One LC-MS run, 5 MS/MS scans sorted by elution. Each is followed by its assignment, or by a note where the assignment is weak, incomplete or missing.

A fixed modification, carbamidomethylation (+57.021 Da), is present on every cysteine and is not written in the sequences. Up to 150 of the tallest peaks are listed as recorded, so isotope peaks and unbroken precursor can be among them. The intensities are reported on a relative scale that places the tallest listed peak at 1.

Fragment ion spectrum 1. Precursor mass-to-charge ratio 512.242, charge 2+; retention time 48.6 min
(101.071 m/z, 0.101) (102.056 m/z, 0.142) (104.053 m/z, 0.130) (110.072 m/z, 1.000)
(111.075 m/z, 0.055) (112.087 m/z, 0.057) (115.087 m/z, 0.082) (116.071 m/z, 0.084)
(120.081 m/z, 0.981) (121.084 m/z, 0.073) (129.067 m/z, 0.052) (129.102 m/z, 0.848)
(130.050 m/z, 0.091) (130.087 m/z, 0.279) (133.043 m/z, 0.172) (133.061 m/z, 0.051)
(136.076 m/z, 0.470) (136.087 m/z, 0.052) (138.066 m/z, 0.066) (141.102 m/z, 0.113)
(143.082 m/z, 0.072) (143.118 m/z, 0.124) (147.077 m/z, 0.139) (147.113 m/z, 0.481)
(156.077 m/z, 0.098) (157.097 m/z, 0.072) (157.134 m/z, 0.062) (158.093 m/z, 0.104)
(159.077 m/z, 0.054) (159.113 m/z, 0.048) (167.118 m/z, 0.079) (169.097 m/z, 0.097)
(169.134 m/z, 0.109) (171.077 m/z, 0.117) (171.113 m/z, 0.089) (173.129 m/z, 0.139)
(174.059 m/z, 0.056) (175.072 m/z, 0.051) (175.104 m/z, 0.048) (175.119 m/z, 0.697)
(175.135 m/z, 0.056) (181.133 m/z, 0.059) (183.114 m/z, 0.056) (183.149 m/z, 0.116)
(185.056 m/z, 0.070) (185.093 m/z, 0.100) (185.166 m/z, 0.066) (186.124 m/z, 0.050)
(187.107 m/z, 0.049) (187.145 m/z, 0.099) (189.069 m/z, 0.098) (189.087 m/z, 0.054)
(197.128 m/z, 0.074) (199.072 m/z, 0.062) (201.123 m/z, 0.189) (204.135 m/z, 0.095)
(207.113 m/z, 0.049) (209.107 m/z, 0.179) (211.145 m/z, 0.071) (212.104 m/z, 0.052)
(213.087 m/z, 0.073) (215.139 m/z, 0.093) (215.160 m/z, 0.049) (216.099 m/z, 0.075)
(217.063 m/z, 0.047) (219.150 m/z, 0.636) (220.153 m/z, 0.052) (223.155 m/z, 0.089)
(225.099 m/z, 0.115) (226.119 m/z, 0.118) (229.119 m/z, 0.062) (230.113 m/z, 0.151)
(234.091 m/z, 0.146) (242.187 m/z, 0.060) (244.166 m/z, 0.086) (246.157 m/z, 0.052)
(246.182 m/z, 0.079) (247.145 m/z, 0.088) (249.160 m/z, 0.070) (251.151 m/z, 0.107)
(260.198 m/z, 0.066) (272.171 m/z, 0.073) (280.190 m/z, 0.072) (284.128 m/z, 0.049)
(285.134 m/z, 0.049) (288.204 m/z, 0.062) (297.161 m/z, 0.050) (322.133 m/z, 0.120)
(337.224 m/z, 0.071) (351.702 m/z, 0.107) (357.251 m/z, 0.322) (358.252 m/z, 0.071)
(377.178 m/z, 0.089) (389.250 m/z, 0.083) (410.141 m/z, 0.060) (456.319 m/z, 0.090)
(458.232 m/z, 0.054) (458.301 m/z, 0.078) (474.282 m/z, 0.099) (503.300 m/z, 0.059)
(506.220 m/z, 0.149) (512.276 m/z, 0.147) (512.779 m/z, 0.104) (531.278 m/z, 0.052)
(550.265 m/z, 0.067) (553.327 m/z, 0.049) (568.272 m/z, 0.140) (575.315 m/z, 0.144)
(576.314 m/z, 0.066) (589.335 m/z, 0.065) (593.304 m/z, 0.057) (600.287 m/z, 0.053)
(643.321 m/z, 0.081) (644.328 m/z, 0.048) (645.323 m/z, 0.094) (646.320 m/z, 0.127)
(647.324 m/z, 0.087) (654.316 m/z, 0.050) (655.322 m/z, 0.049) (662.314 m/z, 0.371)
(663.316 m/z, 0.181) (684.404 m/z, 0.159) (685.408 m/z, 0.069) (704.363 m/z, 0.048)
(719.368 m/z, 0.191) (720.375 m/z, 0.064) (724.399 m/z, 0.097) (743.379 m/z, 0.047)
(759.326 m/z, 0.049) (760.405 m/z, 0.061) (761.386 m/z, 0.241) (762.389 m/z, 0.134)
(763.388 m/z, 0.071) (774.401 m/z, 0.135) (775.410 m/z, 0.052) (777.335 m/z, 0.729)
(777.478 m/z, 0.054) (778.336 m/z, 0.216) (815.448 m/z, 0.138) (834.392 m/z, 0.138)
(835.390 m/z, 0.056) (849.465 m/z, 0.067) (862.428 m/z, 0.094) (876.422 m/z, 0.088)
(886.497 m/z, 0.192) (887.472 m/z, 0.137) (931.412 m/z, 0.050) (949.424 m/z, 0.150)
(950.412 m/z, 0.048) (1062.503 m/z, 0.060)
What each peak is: -
Interpretation: none found

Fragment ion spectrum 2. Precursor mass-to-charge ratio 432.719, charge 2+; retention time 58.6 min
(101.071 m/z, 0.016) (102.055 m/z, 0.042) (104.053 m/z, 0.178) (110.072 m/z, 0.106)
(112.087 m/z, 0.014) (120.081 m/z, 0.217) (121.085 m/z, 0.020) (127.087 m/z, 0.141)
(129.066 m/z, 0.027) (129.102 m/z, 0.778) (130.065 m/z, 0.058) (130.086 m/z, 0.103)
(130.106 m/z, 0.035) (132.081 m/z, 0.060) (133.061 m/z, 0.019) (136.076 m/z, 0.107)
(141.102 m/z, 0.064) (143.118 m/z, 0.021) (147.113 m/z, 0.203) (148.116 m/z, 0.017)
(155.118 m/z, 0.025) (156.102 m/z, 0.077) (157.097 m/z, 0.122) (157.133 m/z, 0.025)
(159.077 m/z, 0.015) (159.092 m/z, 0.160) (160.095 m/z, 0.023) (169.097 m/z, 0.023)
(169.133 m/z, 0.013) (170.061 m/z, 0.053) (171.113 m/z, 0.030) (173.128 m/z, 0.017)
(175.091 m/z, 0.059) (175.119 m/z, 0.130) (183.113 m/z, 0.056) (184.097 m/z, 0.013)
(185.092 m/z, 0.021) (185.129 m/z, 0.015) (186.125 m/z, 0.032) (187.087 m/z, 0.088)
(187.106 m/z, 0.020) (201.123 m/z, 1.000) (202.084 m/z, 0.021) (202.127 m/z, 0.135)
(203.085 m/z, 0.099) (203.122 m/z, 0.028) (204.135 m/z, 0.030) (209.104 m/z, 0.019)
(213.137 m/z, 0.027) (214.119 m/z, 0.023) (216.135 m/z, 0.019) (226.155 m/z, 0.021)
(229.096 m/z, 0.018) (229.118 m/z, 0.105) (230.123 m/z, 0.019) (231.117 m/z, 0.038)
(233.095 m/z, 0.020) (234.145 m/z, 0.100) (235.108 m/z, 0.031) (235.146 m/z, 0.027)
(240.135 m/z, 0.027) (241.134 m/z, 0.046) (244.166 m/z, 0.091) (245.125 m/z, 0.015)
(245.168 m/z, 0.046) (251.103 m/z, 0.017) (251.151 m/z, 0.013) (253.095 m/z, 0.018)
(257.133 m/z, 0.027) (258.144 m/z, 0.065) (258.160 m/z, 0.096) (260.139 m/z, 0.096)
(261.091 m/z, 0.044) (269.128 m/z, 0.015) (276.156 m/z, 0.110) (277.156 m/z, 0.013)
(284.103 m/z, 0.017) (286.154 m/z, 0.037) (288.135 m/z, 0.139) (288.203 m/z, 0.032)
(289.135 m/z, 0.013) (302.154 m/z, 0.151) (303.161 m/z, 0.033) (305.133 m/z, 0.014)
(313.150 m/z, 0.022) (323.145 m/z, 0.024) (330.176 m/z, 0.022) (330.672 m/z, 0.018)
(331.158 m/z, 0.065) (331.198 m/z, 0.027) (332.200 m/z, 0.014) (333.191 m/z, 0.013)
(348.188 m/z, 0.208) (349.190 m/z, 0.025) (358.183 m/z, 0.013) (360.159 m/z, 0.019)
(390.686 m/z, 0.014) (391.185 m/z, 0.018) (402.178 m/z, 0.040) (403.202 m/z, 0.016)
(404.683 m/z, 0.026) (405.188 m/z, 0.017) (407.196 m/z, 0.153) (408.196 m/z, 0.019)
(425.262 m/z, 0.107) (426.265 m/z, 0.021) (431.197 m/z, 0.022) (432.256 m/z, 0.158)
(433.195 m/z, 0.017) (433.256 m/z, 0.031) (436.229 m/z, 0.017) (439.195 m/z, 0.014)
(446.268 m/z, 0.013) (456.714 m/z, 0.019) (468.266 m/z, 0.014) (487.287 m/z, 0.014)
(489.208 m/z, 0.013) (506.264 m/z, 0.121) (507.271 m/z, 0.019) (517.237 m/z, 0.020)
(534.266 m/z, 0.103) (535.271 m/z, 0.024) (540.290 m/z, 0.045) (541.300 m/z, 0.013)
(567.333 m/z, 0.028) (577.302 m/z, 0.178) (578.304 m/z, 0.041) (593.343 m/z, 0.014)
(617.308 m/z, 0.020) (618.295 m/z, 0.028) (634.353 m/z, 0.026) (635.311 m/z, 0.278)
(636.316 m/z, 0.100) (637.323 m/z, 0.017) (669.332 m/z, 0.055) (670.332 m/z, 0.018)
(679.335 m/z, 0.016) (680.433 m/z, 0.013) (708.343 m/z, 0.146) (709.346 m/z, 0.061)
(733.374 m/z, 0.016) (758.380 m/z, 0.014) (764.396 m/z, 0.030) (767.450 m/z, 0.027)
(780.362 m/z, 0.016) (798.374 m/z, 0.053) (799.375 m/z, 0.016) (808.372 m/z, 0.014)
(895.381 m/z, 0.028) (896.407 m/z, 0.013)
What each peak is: 147.113 [y1], 276.156 [y2], 407.196 [y3], 506.264 [y4], 577.302 [y5], 708.343 [y6], 157.097 [b2], 288.135 [b3], 130.086 [y1-NH3], 258.144 [y2-H2O], 245.125 [y4-NH3^2+], 129.102 [a2], 260.139 [a3], 302.154 [int VMA], 360.159 [int VME], 431.197 [int AVME], 433.195 [int MAVM], 102.055 [imm. E], 104.053 [imm. M], 130.106 [a2 isotope], 148.116 [y1 isotope], 277.156 [y2 isotope], 289.135 [b3 isotope], 408.196 [y3 isotope], 507.271 [y4 isotope], 578.304 [y5 isotope], 709.346 [y6 isotope]
Interpretation: GVMAVMEK
Match probability: 90%
Also possible: none
PTMs: none; Matched intensity: 32%; Bond coverage: 6 of 7; From protein: C-factor (DPMN_005156, A0A9D4RWA9)

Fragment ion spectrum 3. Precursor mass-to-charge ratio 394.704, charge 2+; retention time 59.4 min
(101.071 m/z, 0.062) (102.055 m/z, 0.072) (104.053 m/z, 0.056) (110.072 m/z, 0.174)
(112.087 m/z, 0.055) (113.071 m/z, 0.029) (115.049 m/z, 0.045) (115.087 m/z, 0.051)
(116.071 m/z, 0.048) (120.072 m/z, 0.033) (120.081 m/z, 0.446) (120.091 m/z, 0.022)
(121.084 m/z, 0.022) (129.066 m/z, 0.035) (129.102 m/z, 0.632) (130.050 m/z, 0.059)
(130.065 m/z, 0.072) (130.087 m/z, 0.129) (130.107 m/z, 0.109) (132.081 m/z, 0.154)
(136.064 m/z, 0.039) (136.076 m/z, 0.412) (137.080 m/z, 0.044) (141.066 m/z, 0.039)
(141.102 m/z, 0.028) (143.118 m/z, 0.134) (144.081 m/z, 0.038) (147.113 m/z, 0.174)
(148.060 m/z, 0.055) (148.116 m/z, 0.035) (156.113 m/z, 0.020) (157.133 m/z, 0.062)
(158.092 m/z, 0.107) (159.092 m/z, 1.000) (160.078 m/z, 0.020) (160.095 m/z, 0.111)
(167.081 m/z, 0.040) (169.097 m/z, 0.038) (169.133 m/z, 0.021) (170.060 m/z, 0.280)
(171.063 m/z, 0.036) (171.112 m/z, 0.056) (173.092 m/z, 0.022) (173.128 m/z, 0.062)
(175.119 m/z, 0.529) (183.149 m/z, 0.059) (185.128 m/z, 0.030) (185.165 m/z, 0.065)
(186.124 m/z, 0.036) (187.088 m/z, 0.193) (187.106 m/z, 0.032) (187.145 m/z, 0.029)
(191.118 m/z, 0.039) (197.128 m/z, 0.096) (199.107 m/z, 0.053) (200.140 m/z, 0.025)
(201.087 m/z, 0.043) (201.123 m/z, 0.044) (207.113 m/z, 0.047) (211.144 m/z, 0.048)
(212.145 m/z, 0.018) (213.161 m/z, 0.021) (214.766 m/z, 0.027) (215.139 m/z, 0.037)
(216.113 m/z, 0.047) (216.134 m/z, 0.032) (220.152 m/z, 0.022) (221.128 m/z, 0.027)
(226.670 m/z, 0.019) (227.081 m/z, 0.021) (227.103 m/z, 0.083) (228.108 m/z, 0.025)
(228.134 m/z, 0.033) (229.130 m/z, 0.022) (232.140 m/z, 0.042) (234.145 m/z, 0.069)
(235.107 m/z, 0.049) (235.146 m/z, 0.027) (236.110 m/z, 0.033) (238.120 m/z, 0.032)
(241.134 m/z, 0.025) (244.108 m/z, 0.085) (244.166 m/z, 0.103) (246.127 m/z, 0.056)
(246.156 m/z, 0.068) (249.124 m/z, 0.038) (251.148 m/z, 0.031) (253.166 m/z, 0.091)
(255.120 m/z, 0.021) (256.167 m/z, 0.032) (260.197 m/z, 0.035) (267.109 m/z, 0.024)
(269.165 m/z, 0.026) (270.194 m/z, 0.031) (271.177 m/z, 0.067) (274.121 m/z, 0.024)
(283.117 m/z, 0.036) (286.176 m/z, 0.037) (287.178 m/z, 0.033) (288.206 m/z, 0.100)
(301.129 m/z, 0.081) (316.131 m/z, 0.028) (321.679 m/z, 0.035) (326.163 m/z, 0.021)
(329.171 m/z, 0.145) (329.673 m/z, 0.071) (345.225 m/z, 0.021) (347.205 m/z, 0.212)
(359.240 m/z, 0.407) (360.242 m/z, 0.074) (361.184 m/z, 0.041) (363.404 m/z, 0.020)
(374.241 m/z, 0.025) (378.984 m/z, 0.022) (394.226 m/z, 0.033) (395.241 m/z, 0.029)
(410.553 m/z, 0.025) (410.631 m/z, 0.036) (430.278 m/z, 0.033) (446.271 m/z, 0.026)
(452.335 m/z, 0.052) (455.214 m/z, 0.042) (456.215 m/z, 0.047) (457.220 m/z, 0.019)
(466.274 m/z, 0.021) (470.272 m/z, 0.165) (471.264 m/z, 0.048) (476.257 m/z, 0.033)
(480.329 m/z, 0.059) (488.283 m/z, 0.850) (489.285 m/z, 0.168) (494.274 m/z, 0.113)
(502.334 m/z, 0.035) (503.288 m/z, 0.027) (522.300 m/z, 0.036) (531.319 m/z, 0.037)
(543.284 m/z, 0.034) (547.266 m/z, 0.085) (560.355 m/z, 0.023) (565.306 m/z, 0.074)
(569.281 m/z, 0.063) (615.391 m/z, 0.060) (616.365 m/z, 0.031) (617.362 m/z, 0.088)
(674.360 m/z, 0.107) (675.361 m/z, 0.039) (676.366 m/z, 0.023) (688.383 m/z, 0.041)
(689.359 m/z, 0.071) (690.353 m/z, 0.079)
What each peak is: 175.119 [y1], 288.206 [y2], 359.240 [y3], 488.283 [y4], 674.360 [y5], 115.049 [b2], 301.129 [b3], 158.092 [y1-NH3], 270.194 [y2-H2O], 271.177 [y2-NH3], 470.272 [y4-H2O], 329.171 [y5-NH3^2+], 283.117 [b3-H2O], 102.055 [imm. E], 112.087 [imm. R-NH3], 159.092 [imm. W], 160.095 [imm. W isotope], 329.673 [y5-NH3^2+ isotope], 360.242 [y3 isotope], 489.285 [y4 isotope], 675.361 [y5 isotope], 676.366 [y5 2nd isotope]
Interpretation: GGWEAIR
Match probability: 75%
Also possible: none

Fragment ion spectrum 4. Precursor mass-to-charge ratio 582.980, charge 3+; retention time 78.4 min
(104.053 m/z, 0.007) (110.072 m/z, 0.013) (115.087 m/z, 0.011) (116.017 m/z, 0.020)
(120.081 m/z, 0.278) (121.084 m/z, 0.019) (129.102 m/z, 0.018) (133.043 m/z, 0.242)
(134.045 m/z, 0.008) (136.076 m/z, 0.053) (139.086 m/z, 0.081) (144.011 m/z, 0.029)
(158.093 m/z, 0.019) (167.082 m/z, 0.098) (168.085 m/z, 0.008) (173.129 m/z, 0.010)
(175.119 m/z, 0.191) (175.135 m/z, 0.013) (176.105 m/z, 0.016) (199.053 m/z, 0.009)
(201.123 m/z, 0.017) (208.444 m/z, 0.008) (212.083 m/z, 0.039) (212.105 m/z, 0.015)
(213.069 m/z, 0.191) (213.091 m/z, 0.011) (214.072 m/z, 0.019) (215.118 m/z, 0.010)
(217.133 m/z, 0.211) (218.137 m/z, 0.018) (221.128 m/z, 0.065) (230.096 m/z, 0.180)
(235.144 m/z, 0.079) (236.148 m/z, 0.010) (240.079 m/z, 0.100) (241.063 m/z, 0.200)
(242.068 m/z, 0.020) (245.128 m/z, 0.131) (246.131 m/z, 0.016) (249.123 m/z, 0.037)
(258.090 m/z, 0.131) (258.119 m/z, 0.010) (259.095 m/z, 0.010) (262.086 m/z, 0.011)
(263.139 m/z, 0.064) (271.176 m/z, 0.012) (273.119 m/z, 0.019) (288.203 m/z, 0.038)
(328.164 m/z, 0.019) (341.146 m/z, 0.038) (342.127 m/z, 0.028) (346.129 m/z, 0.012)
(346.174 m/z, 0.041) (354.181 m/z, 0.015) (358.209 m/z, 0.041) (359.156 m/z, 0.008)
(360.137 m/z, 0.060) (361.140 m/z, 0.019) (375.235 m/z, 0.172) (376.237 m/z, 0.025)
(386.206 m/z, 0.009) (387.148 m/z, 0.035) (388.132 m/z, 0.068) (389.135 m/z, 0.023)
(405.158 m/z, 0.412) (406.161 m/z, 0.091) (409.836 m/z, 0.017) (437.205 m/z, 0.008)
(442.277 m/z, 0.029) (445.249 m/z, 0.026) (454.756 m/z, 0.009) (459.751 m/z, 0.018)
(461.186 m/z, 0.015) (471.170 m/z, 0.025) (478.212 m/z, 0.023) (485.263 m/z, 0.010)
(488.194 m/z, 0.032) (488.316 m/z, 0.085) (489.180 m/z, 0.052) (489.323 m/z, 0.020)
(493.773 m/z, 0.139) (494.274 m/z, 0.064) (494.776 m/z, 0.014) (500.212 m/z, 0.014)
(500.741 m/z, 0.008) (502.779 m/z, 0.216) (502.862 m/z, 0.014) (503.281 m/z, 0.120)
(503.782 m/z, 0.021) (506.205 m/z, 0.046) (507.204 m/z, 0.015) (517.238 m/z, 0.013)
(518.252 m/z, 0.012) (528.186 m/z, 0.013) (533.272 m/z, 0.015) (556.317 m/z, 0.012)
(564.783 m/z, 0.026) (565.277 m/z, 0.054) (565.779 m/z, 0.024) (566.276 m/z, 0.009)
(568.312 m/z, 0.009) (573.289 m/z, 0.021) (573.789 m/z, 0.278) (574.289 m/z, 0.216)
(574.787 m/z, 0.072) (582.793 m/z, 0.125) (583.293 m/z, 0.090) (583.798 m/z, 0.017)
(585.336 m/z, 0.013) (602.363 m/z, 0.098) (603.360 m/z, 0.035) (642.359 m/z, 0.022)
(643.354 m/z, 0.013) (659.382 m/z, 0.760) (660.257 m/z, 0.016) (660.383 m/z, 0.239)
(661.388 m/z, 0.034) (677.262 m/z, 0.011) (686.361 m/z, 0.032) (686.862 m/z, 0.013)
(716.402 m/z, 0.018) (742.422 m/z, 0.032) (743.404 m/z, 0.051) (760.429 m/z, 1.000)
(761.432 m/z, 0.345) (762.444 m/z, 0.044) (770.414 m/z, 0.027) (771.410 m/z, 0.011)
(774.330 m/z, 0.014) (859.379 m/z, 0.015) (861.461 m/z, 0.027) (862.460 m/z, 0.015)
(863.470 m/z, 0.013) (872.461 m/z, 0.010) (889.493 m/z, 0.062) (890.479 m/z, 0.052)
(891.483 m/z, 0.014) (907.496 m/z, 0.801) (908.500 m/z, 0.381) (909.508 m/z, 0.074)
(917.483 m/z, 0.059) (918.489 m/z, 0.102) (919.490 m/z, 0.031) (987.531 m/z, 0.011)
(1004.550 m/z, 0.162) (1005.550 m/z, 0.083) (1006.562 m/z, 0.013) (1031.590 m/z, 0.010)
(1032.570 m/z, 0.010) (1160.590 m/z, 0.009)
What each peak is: 175.119 [y1], 288.203 [y2], 442.277 [y4], 556.317 [y5], 861.461 [y8], 918.489 [y9], 459.751 [y9^2+], 686.361 [y13^2+], 263.139 [b2], 158.093 [y1-NH3], 271.176 [y2-NH3], 245.128 [b2-H2O], 358.209 [b3-H2O], 235.144 [a2], 110.072 [imm. H], 136.076 [imm. Y], 236.148 [a2 isotope], 246.131 [b2-H2O isotope], 686.862 [y13^2+ isotope], 862.460 [y8 isotope], 863.470 [y8 2nd isotope], 919.490 [y9 isotope]
Interpretation: YVIPNEIGPAHNPGIR
Match probability: 90%
Also possible: none
PTMs: none; Matched intensity: 9%; Bond coverage: 8 of 15; From protein: Sphingomyelinase phosphodiesterase (DPMN_165911, A0A9D4EX16)

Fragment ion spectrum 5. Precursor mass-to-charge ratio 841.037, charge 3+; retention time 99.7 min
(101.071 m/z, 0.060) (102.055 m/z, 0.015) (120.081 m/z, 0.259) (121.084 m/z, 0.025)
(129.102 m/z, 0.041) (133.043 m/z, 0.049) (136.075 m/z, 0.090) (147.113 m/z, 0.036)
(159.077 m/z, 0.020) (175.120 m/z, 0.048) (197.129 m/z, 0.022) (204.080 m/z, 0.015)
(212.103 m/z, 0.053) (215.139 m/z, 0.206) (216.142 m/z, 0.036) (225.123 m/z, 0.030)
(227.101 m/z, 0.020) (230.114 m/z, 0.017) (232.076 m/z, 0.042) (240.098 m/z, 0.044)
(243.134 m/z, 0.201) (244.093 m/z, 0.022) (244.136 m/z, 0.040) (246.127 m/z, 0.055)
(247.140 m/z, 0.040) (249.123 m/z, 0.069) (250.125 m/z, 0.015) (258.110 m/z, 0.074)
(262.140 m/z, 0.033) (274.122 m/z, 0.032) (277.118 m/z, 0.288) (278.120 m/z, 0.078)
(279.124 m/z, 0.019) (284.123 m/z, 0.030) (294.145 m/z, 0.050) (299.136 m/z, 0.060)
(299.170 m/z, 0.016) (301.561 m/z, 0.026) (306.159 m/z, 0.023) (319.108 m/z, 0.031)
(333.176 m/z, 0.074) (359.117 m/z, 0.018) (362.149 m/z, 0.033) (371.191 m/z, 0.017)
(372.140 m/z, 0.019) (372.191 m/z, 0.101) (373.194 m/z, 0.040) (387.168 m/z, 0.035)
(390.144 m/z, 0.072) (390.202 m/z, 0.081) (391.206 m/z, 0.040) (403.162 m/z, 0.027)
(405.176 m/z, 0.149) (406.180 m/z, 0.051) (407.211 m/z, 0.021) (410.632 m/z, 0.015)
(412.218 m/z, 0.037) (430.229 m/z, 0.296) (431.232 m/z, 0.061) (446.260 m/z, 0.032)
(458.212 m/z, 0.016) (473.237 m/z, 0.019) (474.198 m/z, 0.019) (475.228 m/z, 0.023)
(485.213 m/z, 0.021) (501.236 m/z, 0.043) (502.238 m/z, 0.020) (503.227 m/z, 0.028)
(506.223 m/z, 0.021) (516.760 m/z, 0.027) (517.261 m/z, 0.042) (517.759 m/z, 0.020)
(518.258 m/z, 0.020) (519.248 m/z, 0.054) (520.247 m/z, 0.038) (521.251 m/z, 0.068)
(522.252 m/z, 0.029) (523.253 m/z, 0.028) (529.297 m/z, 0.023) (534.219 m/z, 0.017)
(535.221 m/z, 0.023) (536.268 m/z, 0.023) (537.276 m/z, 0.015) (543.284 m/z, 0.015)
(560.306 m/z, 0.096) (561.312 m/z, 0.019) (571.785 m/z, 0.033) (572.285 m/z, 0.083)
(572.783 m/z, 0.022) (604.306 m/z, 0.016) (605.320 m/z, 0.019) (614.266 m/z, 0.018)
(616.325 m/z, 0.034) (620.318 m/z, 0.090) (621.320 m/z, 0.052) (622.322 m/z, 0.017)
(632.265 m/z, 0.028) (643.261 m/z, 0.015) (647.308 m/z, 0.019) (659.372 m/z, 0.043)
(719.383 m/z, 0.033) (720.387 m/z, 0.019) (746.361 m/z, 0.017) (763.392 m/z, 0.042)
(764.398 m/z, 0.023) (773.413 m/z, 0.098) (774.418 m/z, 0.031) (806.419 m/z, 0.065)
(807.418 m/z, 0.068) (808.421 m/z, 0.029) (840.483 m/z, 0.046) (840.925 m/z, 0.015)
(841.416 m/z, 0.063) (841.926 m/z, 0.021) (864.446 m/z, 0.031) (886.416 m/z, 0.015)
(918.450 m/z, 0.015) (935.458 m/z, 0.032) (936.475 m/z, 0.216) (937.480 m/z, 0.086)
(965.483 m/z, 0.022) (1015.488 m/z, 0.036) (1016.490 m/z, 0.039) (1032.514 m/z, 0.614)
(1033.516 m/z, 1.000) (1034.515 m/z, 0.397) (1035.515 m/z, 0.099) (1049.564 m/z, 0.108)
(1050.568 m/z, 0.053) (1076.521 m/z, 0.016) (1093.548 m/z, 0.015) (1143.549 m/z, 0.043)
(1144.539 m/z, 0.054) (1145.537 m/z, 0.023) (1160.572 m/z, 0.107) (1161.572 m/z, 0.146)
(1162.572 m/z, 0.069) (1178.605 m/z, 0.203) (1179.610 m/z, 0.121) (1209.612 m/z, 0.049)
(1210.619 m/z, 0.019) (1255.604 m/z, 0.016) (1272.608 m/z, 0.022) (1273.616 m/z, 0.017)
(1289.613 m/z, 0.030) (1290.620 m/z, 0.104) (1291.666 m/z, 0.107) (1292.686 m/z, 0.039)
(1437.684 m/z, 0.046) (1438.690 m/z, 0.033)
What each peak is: -
Interpretation: unidentified
Part of the spectrum fits: EIFEQPESVVNTMR, 2+, precursor 839.91. Ions: 175.120 [y1], 243.134 [b2], 306.159 [y2], 390.202 [b3], 519.248 [b4], 521.251 [y4], 620.318 [y5], 719.383 [y6], 806.419 [y7], 935.458 [y8], 1032.514 [y9], 1160.572 [y10], 1272.608 [b11], 1289.613 [y11]

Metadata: Sampled organism(s): Dreissena rostriformis bugensis. Conditions of this sample: material: digestive gland. Enzyme used for proteolysis: trypsin. The measurements were made on Q Exactive HF-X.